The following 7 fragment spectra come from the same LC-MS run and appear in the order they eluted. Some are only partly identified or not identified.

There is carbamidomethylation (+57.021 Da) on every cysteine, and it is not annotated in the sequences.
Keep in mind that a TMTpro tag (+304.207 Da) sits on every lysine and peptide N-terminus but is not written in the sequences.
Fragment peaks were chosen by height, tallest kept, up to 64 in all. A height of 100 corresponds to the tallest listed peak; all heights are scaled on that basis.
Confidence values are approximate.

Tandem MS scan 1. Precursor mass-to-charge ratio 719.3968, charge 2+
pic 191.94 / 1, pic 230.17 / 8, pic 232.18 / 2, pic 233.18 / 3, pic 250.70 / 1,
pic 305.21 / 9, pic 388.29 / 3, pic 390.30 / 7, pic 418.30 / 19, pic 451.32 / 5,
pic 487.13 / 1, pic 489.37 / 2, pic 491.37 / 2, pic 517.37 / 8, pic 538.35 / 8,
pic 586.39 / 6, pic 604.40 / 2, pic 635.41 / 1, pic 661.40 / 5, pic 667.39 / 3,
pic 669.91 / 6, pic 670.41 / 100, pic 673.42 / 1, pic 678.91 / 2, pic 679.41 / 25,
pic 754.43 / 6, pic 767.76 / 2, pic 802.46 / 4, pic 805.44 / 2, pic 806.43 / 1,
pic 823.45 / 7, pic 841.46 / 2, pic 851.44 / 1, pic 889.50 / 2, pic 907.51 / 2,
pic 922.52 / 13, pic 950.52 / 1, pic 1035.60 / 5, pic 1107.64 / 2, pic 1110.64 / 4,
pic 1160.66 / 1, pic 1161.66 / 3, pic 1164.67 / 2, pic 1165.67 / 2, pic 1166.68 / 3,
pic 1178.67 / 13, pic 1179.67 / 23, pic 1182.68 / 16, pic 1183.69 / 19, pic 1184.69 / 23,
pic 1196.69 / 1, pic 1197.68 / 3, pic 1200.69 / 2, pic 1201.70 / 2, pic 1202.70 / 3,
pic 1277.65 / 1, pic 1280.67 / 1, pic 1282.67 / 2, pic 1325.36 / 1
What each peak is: 451.32: y1, 538.35: y2, 667.39: y3, 754.43: y4, 418.30: b1, 517.37: b2, 823.45: y5-H3PO4, 922.52: y6-H3PO4, 586.39: b3-H3PO4, 673.42: b4-H3PO4, 802.46: b5-H3PO4, 889.50: b6-H3PO4, 390.30: a1, 489.37: a2, 670.41: precursor-H3PO4 2+, 305.21: intact tag
Candidate sequences:
1) LVS(ph)SESK | 0.90
2) LVSS(ph)ESK | 0.10
The doubt is over which residue is modified.
Modifications: phosphorylation on S3; Source protein: Wolframin (Wfs1, P56695); Neutral mass: 1436.779 Da

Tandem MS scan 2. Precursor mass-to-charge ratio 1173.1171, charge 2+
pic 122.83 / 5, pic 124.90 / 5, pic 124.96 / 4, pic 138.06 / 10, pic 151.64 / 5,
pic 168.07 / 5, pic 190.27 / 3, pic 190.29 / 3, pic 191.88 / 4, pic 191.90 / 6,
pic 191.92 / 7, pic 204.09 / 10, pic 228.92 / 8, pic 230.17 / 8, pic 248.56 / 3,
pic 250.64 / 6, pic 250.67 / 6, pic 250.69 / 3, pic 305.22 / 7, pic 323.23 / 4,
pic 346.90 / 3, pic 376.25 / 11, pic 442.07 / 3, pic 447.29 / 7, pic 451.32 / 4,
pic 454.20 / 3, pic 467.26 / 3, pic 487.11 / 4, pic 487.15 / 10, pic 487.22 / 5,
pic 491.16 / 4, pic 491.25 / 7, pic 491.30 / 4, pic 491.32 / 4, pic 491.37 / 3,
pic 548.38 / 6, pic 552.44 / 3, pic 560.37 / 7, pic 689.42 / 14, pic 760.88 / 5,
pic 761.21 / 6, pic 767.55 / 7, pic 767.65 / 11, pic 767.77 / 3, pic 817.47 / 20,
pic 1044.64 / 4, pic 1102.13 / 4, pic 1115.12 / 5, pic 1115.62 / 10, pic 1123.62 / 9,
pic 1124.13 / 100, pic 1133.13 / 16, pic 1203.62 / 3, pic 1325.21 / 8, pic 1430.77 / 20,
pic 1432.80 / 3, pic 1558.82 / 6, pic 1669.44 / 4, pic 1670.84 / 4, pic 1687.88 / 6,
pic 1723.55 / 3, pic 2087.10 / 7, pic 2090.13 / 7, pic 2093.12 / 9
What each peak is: 451.32: y1, 548.38: y2, 376.25: b1, 447.29: b2, 560.37: b3, 689.42: b4, 817.47: b5, 1203.62: b8, 1044.64: y7-H3PO4, 1430.77: y10-H3PO4, 1558.82: y11-H3PO4, 1687.88: y12-H3PO4, 1124.13: precursor-H3PO4 2+, 305.22: intact tag
Candidate sequences:
1) AALEQPCEGS(ph)LTRPK | 0.60
2) AALEQPCEGSLT(ph)RPK | 0.40
The doubt is over which residue is modified.
Source protein: Complexin-2 (Cplx2, P84086); Neutral mass: 2344.220 Da

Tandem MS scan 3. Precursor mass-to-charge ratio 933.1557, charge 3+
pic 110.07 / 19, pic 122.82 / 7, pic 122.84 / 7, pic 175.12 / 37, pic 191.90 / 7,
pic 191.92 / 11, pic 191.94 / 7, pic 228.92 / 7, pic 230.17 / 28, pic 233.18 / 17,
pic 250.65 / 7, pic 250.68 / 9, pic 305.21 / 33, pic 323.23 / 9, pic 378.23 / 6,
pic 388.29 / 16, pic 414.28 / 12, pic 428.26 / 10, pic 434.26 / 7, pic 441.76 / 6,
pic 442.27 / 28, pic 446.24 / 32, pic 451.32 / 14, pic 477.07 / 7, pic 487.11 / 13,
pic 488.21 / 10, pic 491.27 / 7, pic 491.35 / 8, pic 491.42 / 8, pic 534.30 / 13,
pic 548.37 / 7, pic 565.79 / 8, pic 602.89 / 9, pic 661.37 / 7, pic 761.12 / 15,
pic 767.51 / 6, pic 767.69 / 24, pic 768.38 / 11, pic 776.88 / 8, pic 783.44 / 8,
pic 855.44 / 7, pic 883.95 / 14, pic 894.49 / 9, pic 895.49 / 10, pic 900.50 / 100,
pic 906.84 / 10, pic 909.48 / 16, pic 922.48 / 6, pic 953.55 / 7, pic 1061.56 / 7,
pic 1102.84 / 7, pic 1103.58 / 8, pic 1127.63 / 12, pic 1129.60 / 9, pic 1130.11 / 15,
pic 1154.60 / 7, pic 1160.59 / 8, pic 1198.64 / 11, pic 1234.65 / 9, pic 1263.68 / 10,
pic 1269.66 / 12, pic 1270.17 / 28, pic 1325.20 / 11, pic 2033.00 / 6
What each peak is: 175.12: y1, 446.24: y4, 661.37: y9 2+, 442.27: b1, 783.44: b6, 441.76: b7 2+, 953.55: b8, 534.30: b9 2+, 1129.60: y20-H3PO4 2+, 1127.63: b17-H3PO4 2+, 414.28: a1, 900.50: precursor-H3PO4 3+, 110.07: imm H, 305.21: intact tag
Candidate sequences:
1) HGGGGIVANLS(ph)EQSLKDGVDR | 0.55
2) HGGGGIVANLSEQS(ph)LKDGVDR | 0.35
The doubt is over which residue is modified.
Source protein: Protein phosphatase 1 regulatory subunit 7 (Ppp1r7, Q3UM45); Neutral mass: 2796.445 Da

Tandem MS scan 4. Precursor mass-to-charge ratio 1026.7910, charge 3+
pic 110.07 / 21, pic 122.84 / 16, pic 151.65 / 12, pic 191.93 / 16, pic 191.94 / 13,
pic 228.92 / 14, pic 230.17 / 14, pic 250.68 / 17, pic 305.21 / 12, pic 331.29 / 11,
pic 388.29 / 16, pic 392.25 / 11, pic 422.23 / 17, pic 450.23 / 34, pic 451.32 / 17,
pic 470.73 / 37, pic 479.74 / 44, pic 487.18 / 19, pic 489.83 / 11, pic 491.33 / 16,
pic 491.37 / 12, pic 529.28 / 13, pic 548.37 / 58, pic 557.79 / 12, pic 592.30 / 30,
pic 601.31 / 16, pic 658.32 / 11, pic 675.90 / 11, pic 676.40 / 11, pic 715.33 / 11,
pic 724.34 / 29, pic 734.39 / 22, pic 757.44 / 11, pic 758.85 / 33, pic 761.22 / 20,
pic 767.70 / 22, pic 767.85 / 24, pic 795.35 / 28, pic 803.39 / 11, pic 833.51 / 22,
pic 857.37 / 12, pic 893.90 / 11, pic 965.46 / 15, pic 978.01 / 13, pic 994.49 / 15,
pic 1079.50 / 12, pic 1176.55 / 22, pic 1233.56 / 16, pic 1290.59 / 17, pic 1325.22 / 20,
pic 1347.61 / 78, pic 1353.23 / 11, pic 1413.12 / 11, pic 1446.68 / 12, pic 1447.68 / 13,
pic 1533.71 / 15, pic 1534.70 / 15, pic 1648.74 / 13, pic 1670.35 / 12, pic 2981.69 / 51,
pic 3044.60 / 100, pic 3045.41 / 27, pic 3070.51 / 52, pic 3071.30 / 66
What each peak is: 450.23: y4, 795.35: y7, 965.46: y9, 1079.50: y11, 1176.55: y12, 1233.56: y13, 1290.59: y14, 1347.61: y15, 1446.68: y16, 1533.71: y17, 1648.74: y18, 392.25: b1, 715.33: y16-NH3 2+, 758.85: y17-NH3 2+, 734.39: b4-H3PO4, 479.74: b6-H3PO4 2+, 529.28: b7-H3PO4 2+, 557.79: b8-H3PO4 2+, 601.31: b9-H3PO4 2+, 1447.68: b11-H3PO4, 724.34: b11-H3PO4 2+, 1534.70: b12-H3PO4, 767.85: b12-H3PO4 2+, 857.37: b13-H2O 2+, 110.07: imm H, 305.21: intact tag
Candidate sequences:
1) SLS(ph)CHSVGSMDSVGGGPGGGLTEDSSTR | 0.65
2) SLSCHS(ph)VGSMDSVGGGPGGGLTEDSSTR | 0.25
3) S(ph)LSCHSVGSMDSVGGGPGGGLTEDSSTR | 0.10
The doubt is over which residue is modified.
Source protein: Neuronal tyrosine-phosphorylated phosphoinositide-3-kinase adapter 1 (Nyap1, Q6PFX7); Neutral mass: 3077.351 Da

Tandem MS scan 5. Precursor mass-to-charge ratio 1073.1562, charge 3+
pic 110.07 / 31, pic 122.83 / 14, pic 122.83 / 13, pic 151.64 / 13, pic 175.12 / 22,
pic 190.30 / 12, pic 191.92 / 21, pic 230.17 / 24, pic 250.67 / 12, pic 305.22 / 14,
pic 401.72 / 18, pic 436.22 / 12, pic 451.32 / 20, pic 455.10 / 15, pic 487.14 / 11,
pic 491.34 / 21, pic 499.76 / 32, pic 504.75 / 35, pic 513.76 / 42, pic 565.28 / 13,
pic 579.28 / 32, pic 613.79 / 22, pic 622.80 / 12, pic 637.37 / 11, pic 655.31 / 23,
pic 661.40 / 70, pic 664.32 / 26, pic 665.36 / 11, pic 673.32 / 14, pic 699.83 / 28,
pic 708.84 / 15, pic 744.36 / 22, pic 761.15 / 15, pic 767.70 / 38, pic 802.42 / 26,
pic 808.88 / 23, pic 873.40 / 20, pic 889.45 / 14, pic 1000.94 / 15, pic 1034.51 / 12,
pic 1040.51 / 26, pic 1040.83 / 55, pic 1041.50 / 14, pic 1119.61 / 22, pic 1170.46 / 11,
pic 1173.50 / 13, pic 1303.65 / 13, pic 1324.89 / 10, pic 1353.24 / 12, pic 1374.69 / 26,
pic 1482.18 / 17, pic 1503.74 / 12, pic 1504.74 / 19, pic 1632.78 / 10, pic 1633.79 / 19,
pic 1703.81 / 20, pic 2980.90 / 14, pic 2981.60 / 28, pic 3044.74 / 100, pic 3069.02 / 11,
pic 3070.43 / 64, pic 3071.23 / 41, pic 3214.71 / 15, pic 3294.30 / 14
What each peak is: 175.12: y1, 661.40: y5, 1119.61: y9, 665.36: b3, 802.42: b4, 401.72: b4 2+, 889.45: b5, 513.76: b6 2+, 579.28: b7 2+, 622.80: b8 2+, 673.32: b9 2+, 708.84: b10 2+, 744.36: b11 2+, 808.88: b12 2+, 873.40: b13 2+, 1303.65: y11-H3PO4, 1374.69: y12-H3PO4, 1503.74: y13-H3PO4, 1632.78: y14-H3PO4, 1703.81: y15-H3PO4, 436.22: b5-H2O 2+, 504.75: b6-H2O 2+, 613.79: b8-H2O 2+, 664.32: b9-H2O 2+, 699.83: b10-H2O 2+, 1000.94: b16-H3PO4 2+, 1173.50: b19-H3PO4 2+, 637.37: a3, 1040.51: precursor-H3PO4 3+, 110.07: imm H, 305.22: intact tag, 1504.74: y13-H3PO4 M+1, 1633.79: y14-H3PO4 M+1
Candidate sequences:
1) SCLHSHMSTAAEEAS(ph)DEESIPIIYR | 0.98
Modifications: phosphorylation on S15; Source protein: ZZ-type zinc finger-containing protein 3 (Zzz3, Q6KAQ7); Neutral mass: 3216.447 Da

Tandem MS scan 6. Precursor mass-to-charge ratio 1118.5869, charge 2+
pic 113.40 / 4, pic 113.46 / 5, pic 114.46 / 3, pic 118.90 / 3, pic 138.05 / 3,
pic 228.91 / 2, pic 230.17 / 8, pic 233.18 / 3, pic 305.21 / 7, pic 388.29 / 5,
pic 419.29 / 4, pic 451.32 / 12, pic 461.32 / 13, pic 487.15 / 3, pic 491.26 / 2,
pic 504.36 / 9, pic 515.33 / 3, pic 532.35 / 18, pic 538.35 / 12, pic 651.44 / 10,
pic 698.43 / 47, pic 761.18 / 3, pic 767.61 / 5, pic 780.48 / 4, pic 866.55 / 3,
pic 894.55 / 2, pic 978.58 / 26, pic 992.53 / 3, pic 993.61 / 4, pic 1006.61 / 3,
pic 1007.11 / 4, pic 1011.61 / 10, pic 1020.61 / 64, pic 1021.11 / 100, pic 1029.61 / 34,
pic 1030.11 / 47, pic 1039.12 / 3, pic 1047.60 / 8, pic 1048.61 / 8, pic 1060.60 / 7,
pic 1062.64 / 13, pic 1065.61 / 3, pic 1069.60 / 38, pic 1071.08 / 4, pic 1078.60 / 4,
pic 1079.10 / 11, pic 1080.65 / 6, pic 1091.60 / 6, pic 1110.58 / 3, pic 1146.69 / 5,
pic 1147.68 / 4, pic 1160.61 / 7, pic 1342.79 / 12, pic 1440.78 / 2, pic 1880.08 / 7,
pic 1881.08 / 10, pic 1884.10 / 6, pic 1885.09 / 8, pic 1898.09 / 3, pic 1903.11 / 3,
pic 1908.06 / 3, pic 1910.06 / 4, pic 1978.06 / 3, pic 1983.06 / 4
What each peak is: 451.32: y1, 538.35: y2, 651.44: y3, 780.48: y4, 978.58: y6, 1440.78: y10, 461.32: b1, 532.35: b2, 992.53: b6, 1091.60: b7, 1047.60: y7-H3PO4, 1342.79: y10-H3PO4, 515.33: b2-NH3, 698.43: b4-H3PO4, 894.55: b6-H3PO4, 993.61: b7-H3PO4, 1160.61: b8-H3PO4, 504.36: a2, 1069.60: precursor-H3PO4 2+, 305.21: intact tag, 1048.61: y7-H3PO4 M+1
Candidate sequences:
1) RAPS(ph)PVVS(ph)PTELSK | 0.95
Modifications: phosphorylation on S4 and phosphorylation on S8; Source protein: SH3 and multiple ankyrin repeat domains protein 2 (Shank2, Q80Z38); Neutral mass: 2235.159 Da

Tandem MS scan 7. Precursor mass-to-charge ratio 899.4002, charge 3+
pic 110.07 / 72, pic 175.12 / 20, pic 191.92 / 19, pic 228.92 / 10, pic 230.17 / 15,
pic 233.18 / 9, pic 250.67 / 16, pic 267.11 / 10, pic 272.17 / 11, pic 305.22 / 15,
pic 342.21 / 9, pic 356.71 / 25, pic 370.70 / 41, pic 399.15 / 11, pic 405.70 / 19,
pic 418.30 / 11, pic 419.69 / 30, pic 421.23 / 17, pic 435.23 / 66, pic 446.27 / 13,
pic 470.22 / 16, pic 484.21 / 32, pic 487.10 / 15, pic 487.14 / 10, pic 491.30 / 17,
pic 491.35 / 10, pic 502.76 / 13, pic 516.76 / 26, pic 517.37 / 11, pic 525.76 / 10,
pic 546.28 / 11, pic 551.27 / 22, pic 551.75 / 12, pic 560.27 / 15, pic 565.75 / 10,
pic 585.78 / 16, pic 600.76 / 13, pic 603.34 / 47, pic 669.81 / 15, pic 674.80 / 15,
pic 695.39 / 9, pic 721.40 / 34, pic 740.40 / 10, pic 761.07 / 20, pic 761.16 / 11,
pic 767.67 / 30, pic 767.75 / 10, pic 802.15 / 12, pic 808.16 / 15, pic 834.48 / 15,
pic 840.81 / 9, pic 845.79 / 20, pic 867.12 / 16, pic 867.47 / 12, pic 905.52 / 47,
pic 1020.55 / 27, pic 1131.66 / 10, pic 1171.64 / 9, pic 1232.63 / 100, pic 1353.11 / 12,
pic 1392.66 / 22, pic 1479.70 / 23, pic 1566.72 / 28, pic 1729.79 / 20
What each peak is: 175.12: y1, 446.27: y4, 721.40: y6, 834.48: y7, 905.52: y8, 1020.55: y9, 1232.63: y11, 1392.66: y12, 1479.70: y13, 1566.72: y14, 1729.79: y15, 419.69: b5 2+, 484.21: b6 2+, 565.75: b7 2+, 342.21: y3-NH3, 603.34: b4-H3PO4, 740.40: b5-H3PO4, 370.70: b5-H3PO4 2+, 435.23: b6-H3PO4 2+, 516.76: b7-H3PO4 2+, 560.27: b8-H3PO4 2+, 267.11: internal HE, 399.15: internal PDDA, 110.07: imm H, 305.22: intact tag
Candidate sequences:
1) S(ph)GTAHEYSSCPDDAIFQSLAR | 0.90
2) SGT(ph)AHEYSSCPDDAIFQSLAR | 0.05
The doubt is over which residue is modified.
Modifications: phosphorylation on S1; Source protein: Carboxypeptidase E (Cpe, Q00493); Neutral mass: 2695.179 Da

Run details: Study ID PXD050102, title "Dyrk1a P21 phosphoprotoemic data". The biological material was derived from Mus musculus. Sample conditions: material: whole brain; time: postnatal day 21; extract: phosphopeptide immunoaffinity enrichment. Peptides were produced with trypsin as the protease. Acquisition details: instrument Orbitrap Fusion, fragmentation HCD.